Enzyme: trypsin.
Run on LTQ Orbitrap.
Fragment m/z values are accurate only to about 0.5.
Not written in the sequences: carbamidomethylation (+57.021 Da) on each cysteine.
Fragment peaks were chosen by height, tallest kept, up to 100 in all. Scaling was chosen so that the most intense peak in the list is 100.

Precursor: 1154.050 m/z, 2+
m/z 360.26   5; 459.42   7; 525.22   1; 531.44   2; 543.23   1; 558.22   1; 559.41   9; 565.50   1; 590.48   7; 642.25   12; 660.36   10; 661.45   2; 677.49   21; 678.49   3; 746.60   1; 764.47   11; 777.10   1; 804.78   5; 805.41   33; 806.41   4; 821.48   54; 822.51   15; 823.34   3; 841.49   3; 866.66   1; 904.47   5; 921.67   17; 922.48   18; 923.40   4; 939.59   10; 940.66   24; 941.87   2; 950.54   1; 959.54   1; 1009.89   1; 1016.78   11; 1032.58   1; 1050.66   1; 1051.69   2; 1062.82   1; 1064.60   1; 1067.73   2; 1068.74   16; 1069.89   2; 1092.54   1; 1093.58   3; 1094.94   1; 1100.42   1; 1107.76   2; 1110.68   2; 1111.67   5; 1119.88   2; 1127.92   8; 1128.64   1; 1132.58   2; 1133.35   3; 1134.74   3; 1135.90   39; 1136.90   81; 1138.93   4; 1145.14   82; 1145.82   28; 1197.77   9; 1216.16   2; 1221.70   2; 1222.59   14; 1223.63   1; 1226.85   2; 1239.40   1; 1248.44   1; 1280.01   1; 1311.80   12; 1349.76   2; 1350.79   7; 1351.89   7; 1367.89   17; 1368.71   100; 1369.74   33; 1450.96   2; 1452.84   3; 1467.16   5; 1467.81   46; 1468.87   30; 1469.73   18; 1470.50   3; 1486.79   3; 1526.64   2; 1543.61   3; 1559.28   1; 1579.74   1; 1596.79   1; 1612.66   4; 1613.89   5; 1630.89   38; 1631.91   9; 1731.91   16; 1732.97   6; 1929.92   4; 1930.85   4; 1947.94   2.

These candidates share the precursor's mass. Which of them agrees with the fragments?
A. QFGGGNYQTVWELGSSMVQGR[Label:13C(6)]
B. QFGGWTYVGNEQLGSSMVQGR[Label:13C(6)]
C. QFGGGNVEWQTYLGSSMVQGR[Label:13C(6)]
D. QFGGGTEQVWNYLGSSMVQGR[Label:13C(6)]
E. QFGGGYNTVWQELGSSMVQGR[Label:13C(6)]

The answer is QFGGWTYVGNEQLGSSMVQGR[Label:13C(6)], option B.

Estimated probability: 99%
Peak assignments: b5-17 = 559.41; y11-18^2+ = 590.48; b6-17 = 660.36; b6-17 isotope = 661.45; b6 = 677.49; b6 isotope = 678.49; b8-18 = 921.67; b8-17 = 922.48; b8-17 isotope = 923.40; b8 = 939.59; y9 = 940.66; y19^2+ = 1016.78; y10 = 1068.74; y10 isotope = 1069.89; b10-17 = 1093.58; b10 = 1110.68; prec-18^2+ = 1145.14; y11 = 1197.77; b11-18 = 1221.70; b11-17 = 1222.59; b11-17 isotope = 1223.63; y12 = 1311.80; b12-18 = 1349.76; b12 = 1367.89; y13 = 1368.71; y13 isotope = 1369.74; y14-17 = 1450.96; a13 = 1452.84; y14 = 1467.81; y14 isotope = 1468.87; y15-17 = 1613.89; y15 = 1630.89; y15 isotope = 1631.91; y16 = 1731.91; y16 isotope = 1732.97